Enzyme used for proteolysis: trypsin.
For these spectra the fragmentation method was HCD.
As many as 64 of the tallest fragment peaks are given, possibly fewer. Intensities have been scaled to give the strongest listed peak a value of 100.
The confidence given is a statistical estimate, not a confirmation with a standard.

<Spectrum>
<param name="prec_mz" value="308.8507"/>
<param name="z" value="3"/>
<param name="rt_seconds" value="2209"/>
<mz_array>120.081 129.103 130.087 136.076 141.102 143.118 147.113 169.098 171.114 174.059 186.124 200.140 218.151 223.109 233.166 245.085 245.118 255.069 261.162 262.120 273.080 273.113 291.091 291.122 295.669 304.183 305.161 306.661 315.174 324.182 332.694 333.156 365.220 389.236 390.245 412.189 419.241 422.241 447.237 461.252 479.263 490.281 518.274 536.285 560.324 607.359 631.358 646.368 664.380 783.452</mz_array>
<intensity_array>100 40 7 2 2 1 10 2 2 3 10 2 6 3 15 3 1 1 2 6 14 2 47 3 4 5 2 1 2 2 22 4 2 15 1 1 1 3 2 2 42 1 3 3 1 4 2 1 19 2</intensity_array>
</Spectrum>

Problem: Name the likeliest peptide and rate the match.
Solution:
1. FLGKGGFAK, 99%

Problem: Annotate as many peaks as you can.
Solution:
120.08: imm F
129.10: y1-H2O
130.09: y1-NH3
143.12: int. LG-CO
147.11: y1
171.11: int. LG
186.12: int. GK
200.14: y2-H2O
218.15: y2
233.17: a2
261.16: b2
262.12: int. GGF
295.67: y6-NH3^2+
304.18: y6^2+
324.18: y7-NH3^2+
332.69: y7^2+
333.16: int. GGFA
365.22: y3
389.24: y8^2+
422.24: y4
479.26: y5
560.32: b6
607.36: y6
664.38: y7